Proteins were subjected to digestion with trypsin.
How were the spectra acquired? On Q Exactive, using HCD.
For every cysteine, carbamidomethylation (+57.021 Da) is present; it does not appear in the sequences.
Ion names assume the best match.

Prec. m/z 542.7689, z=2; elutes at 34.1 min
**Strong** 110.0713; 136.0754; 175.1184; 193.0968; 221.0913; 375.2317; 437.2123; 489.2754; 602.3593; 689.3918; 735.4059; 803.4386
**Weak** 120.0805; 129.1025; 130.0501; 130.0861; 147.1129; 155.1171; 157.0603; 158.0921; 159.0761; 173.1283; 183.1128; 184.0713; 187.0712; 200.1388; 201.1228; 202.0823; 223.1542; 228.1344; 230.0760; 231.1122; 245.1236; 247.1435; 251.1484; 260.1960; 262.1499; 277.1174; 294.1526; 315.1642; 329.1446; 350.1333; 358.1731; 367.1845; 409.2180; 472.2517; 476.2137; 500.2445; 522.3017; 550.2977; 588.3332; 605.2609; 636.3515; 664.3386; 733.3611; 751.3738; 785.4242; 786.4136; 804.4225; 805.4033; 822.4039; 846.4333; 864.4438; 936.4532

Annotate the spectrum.
| m/z | ion |
|---|---|
| 193.0968 | a(2) |
| 136.0754 | imm(Y) |
| 221.0913 | b(2) |
| 735.4059 | y(6) |
| 588.3332 | y(5) |
| 260.1960 | y(2) |
| 147.1129 | y(1) |
| 864.4438 | y(7) |
| 129.1025 | y(1)-H2O |
| 230.0760 | internal ND |
| 120.0805 | imm(F) |
| 329.1446 | internal VND |
| 476.2137 | internal FVND |
| 202.0823 | internal ND-CO |
| 130.0861 | y(1)-NH3 |
| 277.1174 | internal EF |
| 247.1435 | internal FV |
| 846.4333 | y(7)-H2O |
| 350.1333 | b(3) |

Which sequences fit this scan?
GYEFVNDIK
Confidence: confident, 99%

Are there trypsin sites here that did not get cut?
No missed cleavages.